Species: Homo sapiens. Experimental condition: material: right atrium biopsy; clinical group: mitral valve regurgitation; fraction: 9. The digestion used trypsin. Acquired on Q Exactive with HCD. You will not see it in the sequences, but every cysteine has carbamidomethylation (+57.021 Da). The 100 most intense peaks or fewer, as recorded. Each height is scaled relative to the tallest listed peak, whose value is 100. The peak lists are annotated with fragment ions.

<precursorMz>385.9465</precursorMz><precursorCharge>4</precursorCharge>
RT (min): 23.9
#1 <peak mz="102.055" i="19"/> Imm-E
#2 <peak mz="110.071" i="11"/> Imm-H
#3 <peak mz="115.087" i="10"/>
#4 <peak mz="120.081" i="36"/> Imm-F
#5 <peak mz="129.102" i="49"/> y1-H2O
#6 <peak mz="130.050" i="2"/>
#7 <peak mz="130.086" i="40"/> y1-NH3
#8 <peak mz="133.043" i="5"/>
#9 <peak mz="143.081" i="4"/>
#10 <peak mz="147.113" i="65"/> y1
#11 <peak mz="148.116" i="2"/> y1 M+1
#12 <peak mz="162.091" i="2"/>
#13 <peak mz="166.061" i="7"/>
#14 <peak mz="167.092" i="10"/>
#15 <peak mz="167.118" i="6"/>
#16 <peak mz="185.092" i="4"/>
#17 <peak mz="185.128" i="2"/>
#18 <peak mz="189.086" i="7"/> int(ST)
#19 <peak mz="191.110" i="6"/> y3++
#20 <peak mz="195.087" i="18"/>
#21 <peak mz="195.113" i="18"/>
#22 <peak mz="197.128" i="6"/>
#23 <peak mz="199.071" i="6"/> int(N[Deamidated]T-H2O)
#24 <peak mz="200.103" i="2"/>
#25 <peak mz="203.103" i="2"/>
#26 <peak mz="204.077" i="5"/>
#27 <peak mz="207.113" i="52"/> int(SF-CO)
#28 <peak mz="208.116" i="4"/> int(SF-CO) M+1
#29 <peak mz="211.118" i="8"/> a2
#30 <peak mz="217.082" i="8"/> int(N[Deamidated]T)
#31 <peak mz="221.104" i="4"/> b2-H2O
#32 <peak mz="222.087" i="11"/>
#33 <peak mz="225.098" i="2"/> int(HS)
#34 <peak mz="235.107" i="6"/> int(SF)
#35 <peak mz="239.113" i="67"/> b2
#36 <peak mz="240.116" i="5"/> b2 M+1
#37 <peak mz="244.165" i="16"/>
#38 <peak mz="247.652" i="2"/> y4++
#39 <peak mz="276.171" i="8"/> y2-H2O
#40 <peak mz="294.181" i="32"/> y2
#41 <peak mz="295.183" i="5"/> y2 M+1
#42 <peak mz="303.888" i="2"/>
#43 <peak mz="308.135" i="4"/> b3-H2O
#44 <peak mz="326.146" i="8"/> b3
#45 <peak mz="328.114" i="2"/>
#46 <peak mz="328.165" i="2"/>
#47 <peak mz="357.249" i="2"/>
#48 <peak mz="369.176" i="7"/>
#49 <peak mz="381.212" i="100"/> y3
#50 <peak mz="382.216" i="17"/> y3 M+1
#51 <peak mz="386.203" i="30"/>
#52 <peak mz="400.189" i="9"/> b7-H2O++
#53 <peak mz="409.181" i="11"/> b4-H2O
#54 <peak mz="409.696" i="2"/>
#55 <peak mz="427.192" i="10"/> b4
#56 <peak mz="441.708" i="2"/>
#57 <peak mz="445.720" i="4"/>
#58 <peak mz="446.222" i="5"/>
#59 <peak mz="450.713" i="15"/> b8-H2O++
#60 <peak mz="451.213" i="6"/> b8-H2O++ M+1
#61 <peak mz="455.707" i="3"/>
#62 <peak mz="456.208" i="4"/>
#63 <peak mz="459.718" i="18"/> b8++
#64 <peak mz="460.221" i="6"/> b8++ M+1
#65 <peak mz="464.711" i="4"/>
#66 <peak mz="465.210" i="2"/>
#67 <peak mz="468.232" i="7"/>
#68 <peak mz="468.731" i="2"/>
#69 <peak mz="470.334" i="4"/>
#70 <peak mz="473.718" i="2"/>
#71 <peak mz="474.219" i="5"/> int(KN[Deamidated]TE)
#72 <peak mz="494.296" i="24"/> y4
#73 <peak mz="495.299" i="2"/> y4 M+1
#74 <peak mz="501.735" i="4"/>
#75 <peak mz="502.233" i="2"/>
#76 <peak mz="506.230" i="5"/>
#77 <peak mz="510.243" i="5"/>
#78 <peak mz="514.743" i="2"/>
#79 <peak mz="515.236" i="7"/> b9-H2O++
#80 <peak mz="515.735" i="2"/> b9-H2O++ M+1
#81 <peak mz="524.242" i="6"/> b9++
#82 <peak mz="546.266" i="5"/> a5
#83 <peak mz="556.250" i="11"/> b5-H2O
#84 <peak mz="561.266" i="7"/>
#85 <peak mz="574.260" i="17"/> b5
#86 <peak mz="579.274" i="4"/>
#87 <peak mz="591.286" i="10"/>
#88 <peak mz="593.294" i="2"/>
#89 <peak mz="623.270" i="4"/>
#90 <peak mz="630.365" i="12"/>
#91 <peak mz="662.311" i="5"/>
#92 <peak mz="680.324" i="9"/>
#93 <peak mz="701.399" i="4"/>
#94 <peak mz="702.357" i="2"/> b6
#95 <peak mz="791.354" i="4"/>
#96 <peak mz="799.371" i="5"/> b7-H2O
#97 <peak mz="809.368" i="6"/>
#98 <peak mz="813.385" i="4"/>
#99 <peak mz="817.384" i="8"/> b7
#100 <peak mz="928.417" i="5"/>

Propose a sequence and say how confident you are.
THSTFKN[Deamidated]TEISFK - 98%

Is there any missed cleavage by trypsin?
1 in total, after K6.

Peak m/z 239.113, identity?
m/z 239.113 represents b2, namely the first 2 residues (TH), charge 1+.

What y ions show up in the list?
y1, y2, y3 and y4.